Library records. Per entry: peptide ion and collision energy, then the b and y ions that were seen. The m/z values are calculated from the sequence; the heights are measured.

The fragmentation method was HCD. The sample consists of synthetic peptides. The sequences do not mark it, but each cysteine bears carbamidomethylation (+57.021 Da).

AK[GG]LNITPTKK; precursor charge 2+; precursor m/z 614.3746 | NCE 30
147.113  15.0% (y1); 275.208  8.0% (y2); 314.182  26.0% (b2); 427.266  16.0% (b3); 473.308  53.0% (y4);
541.309  3.0% (b4); 574.356  28.0% (y5); 578.856  24.0% (y9(2+)); 654.393  10.0% (b5); 687.440  12.0% (y6);
755.441  15.0% (b6); 801.483  47.0% (y7); 914.567  100.0% (y8); 953.541  3.0% (b8)

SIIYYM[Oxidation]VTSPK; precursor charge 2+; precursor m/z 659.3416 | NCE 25
201.123  62.0% (b2); 244.166  12.0% (y2); 314.207  32.0% (b3); 331.198  24.0% (y3); 421.210  5.0% (y7(2+));
432.245  8.0% (y4); 477.271  5.0% (b4); 502.742  12.0% (y8(2+)); 531.314  6.0% (y5); 559.284  40.0% (y9(2+));
640.334  2.0% (b5); 678.349  16.0% (y6); 787.370  3.0% (b6); 841.412  69.0% (y7); 987.486  5.0% (b8);
1004.476  100.0% (y8); 1117.560  64.0% (y9)

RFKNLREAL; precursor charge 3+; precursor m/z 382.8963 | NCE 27
132.102  85.0% (y1); 203.139  18.0% (y2); 273.661  7.0% (b4(2+)); 304.177  21.0% (b2); 330.203  22.0% (b5(2+));
408.254  6.0% (b6(2+)); 432.272  27.0% (b3); 472.775  55.0% (b7(2+)); 488.283  25.0% (y4); 508.293  100.0% (b8(2+));
601.367  39.0% (y5); 715.410  21.0% (y6)

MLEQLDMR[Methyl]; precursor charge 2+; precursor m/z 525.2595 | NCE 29
189.135  7.0% (y1); 245.132  29.0% (b2); 320.175  40.0% (y2); 374.174  8.0% (b3); 435.202  21.0% (y3);
459.739  4.0% (y7(2+)); 502.233  3.0% (b4); 548.286  23.0% (y4); 676.345  44.0% (y5); 805.387  100.0% (y6);
918.471  24.0% (y7)